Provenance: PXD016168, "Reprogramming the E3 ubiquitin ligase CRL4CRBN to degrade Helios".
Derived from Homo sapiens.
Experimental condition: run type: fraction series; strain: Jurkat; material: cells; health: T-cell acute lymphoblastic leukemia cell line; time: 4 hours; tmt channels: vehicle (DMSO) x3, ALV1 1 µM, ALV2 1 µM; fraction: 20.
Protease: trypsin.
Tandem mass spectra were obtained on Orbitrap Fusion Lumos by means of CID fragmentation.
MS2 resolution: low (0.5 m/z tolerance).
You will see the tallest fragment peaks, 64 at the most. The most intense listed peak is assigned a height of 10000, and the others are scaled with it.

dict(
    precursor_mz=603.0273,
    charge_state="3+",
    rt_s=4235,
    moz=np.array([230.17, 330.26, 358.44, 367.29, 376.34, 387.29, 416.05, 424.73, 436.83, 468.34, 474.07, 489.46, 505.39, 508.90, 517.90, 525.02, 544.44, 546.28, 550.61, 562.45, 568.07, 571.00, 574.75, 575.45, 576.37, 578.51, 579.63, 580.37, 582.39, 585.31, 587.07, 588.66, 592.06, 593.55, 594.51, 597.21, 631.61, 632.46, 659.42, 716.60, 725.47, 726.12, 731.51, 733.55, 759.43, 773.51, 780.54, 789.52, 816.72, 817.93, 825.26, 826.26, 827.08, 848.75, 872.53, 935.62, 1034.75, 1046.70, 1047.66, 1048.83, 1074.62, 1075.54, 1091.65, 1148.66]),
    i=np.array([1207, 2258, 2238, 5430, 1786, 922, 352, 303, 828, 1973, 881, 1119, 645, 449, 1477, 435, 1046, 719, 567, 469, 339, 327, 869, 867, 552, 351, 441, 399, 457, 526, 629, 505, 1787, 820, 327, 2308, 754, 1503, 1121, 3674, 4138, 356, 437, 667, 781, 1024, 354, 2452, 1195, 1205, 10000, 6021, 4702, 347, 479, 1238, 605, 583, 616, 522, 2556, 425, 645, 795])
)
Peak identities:
y1 376.34
y2 733.55
y2^2 367.29
y3 848.75
y4 935.62
y4^2 468.34
y5^2 525.02
y7^2 632.46
y8^2 725.47
b2 544.44
b4 759.43
b5 872.53
b5^2 436.83
b7 1074.62
b8^2 716.60
a1 330.26
precursor-H2O^3 597.21
b7+i 1075.54
Best hit: [TMT6plex]-QWSQLSDK[TMT6plex]K[TMT6plex]
Match probability: 99%
Modifications: a TMT 6/10/11-plex tag on the N-terminus, a TMT 6/10/11-plex tag on K8 and a TMT 6/10/11-plex tag on K9 | Elemental formula: C73[13C]12H138N17[15N]3O22 | Bond coverage: 7 of 8 | Precursor neutral mass: 1806.060 Da